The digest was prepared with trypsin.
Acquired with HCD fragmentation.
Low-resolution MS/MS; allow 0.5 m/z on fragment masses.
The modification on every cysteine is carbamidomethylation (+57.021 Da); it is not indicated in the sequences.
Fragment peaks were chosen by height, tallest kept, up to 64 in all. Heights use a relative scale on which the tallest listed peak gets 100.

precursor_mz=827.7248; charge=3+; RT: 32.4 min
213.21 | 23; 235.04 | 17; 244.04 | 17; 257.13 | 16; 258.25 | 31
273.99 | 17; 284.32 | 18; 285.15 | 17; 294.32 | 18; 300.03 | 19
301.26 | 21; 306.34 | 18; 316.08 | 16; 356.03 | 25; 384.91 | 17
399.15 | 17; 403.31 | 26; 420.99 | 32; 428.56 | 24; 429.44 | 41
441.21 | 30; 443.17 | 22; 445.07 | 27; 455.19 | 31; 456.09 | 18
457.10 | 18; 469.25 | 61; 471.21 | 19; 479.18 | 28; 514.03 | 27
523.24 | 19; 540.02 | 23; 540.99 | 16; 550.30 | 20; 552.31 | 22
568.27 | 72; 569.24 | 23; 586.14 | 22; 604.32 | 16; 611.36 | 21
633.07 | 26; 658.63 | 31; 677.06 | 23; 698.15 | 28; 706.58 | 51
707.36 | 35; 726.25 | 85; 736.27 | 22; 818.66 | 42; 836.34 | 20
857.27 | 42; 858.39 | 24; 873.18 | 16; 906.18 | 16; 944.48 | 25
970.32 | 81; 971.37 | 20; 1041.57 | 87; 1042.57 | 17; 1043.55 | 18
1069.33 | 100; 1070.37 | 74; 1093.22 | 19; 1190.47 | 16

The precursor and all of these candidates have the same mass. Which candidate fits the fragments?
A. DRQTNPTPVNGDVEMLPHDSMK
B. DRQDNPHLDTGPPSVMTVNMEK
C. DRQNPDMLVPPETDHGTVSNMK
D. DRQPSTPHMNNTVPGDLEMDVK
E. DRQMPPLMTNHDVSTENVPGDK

The answer is C.

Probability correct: 0.99
Annotation: 479.18 y4, 736.27 y7, 658.63 y12^2, 706.58 y13^2, 586.14 y16^3, 1041.57 y19^2, 514.03 b4, 306.34 b5^2, 726.25 b6, 857.27 b7, 970.32 b8, 1069.33 b9, 244.04 a2, 873.18 b15^2 or y8, 858.39 b7 M+1, 1070.37 b9 M+1